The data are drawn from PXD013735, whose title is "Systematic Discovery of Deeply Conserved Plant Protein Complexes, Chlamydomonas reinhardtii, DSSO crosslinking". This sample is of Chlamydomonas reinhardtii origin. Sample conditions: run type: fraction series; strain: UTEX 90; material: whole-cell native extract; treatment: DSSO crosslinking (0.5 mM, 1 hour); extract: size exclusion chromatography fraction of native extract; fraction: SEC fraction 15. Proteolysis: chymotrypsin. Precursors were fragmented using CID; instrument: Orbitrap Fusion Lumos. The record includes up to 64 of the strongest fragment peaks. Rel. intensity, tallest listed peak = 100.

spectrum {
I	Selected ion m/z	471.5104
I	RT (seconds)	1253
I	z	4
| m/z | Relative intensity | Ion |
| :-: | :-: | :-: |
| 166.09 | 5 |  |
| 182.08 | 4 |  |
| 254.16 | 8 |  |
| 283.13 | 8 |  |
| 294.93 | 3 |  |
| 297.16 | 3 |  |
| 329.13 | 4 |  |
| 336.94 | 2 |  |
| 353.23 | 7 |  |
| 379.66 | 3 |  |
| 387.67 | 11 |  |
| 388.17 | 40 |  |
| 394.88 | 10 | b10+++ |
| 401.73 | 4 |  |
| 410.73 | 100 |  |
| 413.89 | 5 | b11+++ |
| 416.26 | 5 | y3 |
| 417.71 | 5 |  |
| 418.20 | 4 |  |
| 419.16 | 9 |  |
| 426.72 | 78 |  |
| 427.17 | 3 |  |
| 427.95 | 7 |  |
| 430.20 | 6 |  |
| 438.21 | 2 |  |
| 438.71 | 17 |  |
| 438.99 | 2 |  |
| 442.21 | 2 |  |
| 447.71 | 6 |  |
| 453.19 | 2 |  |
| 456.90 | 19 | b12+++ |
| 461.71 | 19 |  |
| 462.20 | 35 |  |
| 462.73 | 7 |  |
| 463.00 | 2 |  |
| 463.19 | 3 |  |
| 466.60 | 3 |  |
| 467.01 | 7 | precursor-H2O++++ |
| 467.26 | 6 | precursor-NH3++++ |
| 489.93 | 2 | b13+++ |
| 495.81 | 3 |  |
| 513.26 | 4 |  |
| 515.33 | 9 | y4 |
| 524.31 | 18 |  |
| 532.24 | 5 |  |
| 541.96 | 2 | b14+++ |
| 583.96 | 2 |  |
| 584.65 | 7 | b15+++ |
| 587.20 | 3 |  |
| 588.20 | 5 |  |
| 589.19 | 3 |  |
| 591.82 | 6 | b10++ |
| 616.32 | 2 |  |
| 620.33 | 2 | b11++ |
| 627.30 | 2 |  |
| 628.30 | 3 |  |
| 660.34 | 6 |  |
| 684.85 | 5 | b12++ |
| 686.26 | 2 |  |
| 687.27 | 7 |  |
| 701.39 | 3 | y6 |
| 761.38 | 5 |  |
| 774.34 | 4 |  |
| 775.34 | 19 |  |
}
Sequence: RVRREELGGEGEVRQL
Confidence in the match: 90%
Elemental formula: C77H135N29O26
Mass error: -0.4 ppm
Cleavages seen: 6 of 15
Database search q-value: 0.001
From protein: V-SNARE coiled-coil homology domain-containing protein (CHLRE_12g558250v5, A0A2K3D5P0)
Protein positions: 177-192
Species: Chlamydomonas reinhardtii
Residues the ladder does not order: R1-E10